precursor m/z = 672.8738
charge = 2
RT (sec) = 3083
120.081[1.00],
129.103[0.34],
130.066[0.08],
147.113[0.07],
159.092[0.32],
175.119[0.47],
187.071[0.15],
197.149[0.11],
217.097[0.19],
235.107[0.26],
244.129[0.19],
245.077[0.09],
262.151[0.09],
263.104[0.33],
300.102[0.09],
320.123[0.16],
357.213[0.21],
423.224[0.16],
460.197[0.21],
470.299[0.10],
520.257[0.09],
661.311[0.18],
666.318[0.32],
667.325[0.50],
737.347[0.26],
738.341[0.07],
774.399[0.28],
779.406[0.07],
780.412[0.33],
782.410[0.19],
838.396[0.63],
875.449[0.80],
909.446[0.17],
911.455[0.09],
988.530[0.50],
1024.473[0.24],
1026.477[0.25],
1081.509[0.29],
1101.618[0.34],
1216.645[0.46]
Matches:
  KDLLTLEELDR, 0.99
Molecular formula: C58H101N15O21
Error: +2.5 ppm
Bonds covered: 7 of 10
From protein: GTP 3',8-cyclase (moaA, Q57DG3)
Residues: 53-63
Organism: Brucella abortus
Residues whose order the peaks leave open: E7-D10
Peak annotations: 175.119: y1 | 661.311: y5 | 774.399: y6 | 875.449: y7 | 988.530: y8 | 1101.618: y9 | 1216.645: y10 | 244.129: b2 | 357.213: b3 | 470.299: b4
Likely co-fragmented peptide: FDGWTANEFEK (2+), giving 147.113: y1 | 263.104: b2 | 320.123: b3 | 423.224: y3 | 737.347: y6 | 838.396: y7 | 1024.473: y8

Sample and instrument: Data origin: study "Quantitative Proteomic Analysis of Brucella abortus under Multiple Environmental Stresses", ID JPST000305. Derived from Brucella abortus. Conditions of this sample: strain: 104-M; material: cells. The protein sample was treated with trypsin for digestion. Note that the instrument was Q Exactive.